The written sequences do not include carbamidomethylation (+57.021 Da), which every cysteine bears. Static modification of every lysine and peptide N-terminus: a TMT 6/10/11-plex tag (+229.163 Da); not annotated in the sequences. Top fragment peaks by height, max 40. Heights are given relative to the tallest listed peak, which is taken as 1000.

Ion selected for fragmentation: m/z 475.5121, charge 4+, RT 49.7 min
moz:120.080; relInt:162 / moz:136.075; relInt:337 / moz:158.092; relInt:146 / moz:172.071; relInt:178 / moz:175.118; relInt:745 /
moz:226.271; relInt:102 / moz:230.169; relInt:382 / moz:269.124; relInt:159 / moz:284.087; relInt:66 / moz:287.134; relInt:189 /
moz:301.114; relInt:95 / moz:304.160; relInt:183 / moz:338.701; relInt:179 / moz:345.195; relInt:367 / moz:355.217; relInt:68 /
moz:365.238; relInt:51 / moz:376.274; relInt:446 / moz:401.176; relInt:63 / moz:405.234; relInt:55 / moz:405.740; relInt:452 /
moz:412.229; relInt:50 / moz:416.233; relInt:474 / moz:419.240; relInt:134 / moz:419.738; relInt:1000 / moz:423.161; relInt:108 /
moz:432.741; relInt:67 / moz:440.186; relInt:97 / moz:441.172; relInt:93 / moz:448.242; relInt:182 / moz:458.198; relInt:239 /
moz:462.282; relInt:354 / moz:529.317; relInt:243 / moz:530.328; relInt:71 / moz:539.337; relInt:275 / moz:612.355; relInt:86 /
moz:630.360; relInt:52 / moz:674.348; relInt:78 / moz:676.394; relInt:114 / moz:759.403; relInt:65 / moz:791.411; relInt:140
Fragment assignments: 136.075 imm Y, 230.169 cleaved tag, 338.701 y3++, 376.274 y1, 416.233 b2, 432.741 y5++, 529.317 b3, 539.337 y2, 612.355 b4-H2O, 630.360 b4, 676.394 y3, 759.403 b5
Shortlist:
1. ADLTEYLSTHYK [secure]
Modified residues: only the fixed ones
Elemental formula: C81[13C]8H137N17[15N]2O26
Precursor error: +0.1 ppm
Intensity explained: 33%
Cleavages seen: 8 of 11
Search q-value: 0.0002
Protein: Cytochrome b-c1 complex subunit 1, mitochondrial (UQCRC1, P31930)
Location: 214-225
Neutral mass: 1898.019 Da
Residues the ladder does not order: A1-D2, Y6-L7, S8-T9

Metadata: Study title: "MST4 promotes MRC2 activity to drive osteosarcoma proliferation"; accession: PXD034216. Sample organism: Homo sapiens. Recorded for this sample: strain: SaOS-2; material: osteosarcoma cells; tmt mix: MST4 overexpression and empty vector control, three replicates each. The protease used was trypsin. Mass spectrometer Orbitrap Fusion, fragmentation HCD.